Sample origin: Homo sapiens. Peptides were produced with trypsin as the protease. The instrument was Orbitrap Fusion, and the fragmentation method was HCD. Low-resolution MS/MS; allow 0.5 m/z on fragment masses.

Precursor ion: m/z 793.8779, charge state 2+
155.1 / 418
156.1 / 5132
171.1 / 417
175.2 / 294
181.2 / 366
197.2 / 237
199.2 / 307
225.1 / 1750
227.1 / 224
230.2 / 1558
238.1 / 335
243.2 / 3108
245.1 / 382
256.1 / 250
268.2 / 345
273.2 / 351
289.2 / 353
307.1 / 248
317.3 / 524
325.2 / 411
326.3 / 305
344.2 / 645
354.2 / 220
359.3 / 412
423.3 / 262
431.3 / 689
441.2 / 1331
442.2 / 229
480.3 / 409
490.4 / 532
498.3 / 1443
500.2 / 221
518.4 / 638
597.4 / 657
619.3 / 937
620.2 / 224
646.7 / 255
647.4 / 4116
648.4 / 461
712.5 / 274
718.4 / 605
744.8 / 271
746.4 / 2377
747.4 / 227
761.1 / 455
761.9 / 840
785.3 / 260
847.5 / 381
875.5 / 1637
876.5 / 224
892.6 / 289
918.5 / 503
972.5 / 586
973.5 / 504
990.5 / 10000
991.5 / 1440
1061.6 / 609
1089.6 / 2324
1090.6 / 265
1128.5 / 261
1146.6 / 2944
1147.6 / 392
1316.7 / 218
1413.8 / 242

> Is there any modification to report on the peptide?
Yep: a TMT 6/10/11-plex tag on the N-terminus.

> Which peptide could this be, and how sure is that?
(+229.16)-SNSEVEDVGPTSH
Estimated confidence: confident, 99%

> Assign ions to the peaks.
mz,ion
156.1,y1+
243.2,y2+
344.2,y3+
441.2,y4+
498.3,y5+
597.4,y6+
712.5,y7+
317.3,b1+
431.3,b2+
518.4,b3+
647.4,b4+
746.4,b5+
875.5,b6+
990.5,b7+
1089.6,b8+
1146.6,b9+
225.1,y2-H2O+
423.3,y4-H2O+
480.3,y5-H2O+
972.5,b7-H2O+
1128.5,b9-H2O+
1413.8,b12-H2O+
289.2,a1+
490.4,a3+
619.3,a4+
718.4,a5+
847.5,a6+
1061.6,a8+
1316.7,a11+
442.2,y4+ iso1
648.4,b4+ iso1
747.4,b5+ iso1
876.5,b6+ iso1
991.5,b7+ iso1
1090.6,b8+ iso1
1147.6,b9+ iso1